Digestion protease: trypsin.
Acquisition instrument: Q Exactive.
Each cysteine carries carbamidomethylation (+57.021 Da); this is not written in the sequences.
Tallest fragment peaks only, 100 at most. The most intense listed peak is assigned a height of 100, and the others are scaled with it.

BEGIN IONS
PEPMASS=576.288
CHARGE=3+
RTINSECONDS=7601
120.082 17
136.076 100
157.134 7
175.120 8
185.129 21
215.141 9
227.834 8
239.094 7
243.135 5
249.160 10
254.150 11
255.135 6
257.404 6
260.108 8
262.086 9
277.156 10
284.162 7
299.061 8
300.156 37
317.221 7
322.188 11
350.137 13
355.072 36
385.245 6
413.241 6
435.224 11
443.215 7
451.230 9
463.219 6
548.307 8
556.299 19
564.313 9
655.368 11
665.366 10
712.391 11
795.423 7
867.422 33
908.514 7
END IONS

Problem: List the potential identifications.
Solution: GAMLTCILSDTLEFR (firm, 99%)

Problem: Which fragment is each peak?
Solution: Imm-F = 120.08; y1 = 175.12; b3 = 260.11; y2 = 322.19; y3 = 451.23; y4 = 564.31; y5 = 665.37; y7 = 867.42

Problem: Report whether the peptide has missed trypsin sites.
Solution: Zero missed sites.

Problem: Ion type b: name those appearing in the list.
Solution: b3.

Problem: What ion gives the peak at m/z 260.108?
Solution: m/z 260.108 is labelled b3, which refers to the first 3 residues (GAM), charge 1+.

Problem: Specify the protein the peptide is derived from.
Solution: inorganic diphosphatase (Pden_3659, A1B882), residues 140 to 154.